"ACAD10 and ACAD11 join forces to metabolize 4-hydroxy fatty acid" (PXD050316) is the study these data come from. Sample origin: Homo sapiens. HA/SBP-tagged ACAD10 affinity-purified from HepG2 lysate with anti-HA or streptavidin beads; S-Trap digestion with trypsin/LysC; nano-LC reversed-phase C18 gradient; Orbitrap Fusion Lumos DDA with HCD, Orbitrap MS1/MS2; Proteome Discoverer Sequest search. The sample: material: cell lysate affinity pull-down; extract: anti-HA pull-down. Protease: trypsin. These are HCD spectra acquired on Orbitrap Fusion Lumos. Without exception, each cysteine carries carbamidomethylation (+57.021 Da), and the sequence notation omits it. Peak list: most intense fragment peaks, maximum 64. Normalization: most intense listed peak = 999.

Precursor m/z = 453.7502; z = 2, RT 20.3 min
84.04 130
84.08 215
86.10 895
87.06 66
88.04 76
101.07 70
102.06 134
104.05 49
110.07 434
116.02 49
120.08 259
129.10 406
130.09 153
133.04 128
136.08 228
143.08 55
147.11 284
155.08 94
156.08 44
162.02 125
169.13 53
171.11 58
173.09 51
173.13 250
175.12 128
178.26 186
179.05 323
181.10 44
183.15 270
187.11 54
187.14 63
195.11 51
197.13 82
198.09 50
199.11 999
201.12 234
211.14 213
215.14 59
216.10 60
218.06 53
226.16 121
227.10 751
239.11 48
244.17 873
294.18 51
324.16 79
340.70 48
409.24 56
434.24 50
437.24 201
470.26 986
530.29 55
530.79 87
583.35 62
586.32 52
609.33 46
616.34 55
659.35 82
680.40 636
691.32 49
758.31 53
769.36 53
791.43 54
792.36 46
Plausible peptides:
- PEPIPEPK [very strong, 98%]
Chemical formula: C42H67N9O13; Calculated monoisotopic mass: 905.4858 Da; Matched intensity: 64%; Backbone bonds with an ion: 5 of 7; Source protein: Serine/arginine repetitive matrix protein 1 (SRRM1, Q8IYB3); Position in protein: 250-257
Matched peaks: 147.11: y_1 +K, 244.17: y_2 +P, 470.26: y_4 +PE, 583.35: y_5 +I, 680.40: y_6 +P, 340.70: y_6 2+, 227.10: b_2 +PE, 324.16: b_3 +P, 437.24: b_4 +I, 129.10: y_1-H2O, 130.09: y_1-NH3, 226.16: y_2-H2O, 791.43: y_7-H2O, 199.11: a_2, 409.24: a_4, 183.15: int PI-CO, 211.14: int PI, 84.04: Imm-E-H2O, 84.08: Imm-K-NH3, 86.10: Imm-L/I, 102.06: Imm-E